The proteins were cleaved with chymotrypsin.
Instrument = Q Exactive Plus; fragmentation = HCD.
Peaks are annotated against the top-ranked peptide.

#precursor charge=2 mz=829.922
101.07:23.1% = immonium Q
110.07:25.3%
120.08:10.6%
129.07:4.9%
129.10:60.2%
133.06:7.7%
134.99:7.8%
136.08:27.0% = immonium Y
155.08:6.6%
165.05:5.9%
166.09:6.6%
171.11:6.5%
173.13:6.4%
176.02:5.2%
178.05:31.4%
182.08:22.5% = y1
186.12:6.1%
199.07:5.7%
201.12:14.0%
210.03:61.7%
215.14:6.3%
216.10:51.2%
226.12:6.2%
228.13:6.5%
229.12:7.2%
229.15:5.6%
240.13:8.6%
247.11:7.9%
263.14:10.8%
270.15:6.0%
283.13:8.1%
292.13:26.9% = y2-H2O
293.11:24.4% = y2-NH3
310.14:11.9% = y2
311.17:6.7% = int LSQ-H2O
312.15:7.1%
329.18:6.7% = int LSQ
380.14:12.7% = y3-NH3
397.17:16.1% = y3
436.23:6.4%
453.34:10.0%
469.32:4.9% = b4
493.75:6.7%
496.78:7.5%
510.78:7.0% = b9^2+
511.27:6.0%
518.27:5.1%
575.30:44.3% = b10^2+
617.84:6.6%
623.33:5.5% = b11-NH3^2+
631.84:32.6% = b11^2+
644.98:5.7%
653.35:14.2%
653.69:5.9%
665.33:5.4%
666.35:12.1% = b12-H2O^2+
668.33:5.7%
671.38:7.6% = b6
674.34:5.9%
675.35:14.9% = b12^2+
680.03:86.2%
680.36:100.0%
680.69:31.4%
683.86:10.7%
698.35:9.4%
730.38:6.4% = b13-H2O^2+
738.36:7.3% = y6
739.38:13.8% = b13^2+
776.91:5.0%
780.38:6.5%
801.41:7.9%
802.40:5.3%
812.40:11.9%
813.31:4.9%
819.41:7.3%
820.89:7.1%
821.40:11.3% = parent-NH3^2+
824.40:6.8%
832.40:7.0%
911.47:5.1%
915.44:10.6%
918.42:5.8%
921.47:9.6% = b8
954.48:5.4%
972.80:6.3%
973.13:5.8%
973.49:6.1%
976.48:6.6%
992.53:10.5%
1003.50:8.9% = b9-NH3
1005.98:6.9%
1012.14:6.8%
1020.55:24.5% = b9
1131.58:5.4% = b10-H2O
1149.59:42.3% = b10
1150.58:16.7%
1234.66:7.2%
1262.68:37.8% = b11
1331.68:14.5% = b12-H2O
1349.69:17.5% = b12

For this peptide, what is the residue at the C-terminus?
Y, tyrosine.

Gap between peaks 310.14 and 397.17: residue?
The interval measures 87.03 and matches serine (S), residue mass 87.03.

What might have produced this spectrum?
* KALRSDSYVELSQY (prob. 99%)